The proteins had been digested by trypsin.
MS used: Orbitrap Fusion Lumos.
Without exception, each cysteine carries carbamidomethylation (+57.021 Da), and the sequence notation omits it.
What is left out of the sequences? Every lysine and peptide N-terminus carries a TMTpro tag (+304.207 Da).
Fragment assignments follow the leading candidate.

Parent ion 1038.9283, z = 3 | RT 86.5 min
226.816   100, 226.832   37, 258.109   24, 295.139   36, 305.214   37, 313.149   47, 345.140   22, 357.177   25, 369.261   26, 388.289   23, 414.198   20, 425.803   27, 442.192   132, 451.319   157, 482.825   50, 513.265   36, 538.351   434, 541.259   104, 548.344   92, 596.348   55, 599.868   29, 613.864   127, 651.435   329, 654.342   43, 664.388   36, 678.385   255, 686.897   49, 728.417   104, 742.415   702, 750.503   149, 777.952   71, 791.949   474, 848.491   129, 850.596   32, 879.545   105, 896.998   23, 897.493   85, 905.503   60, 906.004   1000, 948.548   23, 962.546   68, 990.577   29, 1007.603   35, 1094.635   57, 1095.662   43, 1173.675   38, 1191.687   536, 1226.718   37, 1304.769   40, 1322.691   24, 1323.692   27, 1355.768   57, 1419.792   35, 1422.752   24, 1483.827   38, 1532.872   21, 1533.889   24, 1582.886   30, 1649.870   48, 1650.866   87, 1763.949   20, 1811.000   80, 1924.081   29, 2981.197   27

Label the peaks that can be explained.
451.319 = y_1, 538.351 = y_2, 651.435 = y_3, 750.503 = y_4, 879.545 = y_5, 1007.603 = y_6, 1094.635 = y_7, 1191.687 = y_8, 596.348 = y_8 2+, 1304.769 = y_9, 1419.792 = y_10, 1532.872 = y_11, 369.261 = b_1 2+, 850.596 = b_2, 425.803 = b_2 2+, 482.825 = b_3 2+, 548.344 = b_4 2+, 1226.718 = b_5, 613.864 = b_5 2+, 1355.768 = b_6, 678.385 = b_6 2+, 1483.827 = b_7, 742.415 = b_7 2+, 1582.886 = b_8, 791.949 = b_8 2+, 848.491 = b_9 2+, 1811.000 = b_10, 906.004 = b_10 2+, 1924.081 = b_11, 962.546 = b_11 2+, 990.577 = y_6-NH3, 1173.675 = y_8-H2O, 896.998 = b_10-H2O 2+, 897.493 = b_10-NH3 2+, 258.109 = int EQ, 295.139 = int PSQ-H2O, 313.149 = int PSQ, 345.140 = int SQE, 357.177 = int EQV, 442.192 = int PSQE, 541.259 = int PSQEV, 654.342 = int PSQEVI, 305.214 = cleaved tag

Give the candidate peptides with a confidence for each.
KINMMEQVLDIPSQEVISK (very strong, 99%)